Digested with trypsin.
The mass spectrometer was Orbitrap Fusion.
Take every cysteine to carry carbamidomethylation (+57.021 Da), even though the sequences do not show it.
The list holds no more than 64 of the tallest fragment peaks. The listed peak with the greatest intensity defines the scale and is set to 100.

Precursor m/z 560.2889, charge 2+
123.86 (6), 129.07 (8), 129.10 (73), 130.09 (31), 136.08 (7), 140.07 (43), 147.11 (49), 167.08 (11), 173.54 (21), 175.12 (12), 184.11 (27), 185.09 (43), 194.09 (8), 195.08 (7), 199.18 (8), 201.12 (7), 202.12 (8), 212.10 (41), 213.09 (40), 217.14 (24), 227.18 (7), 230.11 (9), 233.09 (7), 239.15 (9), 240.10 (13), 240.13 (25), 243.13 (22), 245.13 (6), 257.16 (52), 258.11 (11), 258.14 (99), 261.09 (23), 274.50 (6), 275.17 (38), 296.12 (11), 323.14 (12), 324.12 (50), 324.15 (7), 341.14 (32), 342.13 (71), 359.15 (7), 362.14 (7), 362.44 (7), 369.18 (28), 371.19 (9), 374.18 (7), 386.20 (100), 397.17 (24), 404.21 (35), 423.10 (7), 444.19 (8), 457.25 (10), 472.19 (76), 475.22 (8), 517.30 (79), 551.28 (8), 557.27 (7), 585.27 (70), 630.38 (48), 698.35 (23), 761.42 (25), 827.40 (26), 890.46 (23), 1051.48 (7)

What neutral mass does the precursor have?
1118.563 Da, the result of (m/z minus 1.00728) times 2.

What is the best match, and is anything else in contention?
{"QTEMIIEQK": "very strong"}

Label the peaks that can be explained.
129.10: y1-H2O; 130.09: y1-NH3; 147.11: y1; 199.18: internal II-CO; 202.12: a2; 212.10: b2-H2O; 213.09: b2-NH3; 217.14: internal MI-CO; 227.18: internal II; 230.11: b2; 233.09: internal EM-CO; 240.10: internal EQ-H2O; 243.13: internal IE; 245.13: internal MI; 257.16: y2-H2O; 258.11: internal EQ; 258.14: y2-NH3; 261.09: internal EM; 275.17: y2; 341.14: b3-H2O; 342.13: b3-NH3; 359.15: b3; 362.14: internal TEM; 371.19: internal IEQ; 374.18: internal EMI; 386.20: y3-H2O; 404.21: y3; 472.19: b4-H2O; 475.22: internal TEMI; 517.30: y4; 551.28: precursor-H2O++; 585.27: b5-H2O; 630.38: y5; 698.35: b6-H2O; 761.42: y6; 827.40: b7-H2O; 890.46: y7

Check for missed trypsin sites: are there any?
Count: 0.

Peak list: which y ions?
y1, y2, y3, y4, y5, y6 and y7.

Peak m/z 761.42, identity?
The signal at m/z 761.42 corresponds to y6, namely the last 6 residues (MIIEQK), charge 1+.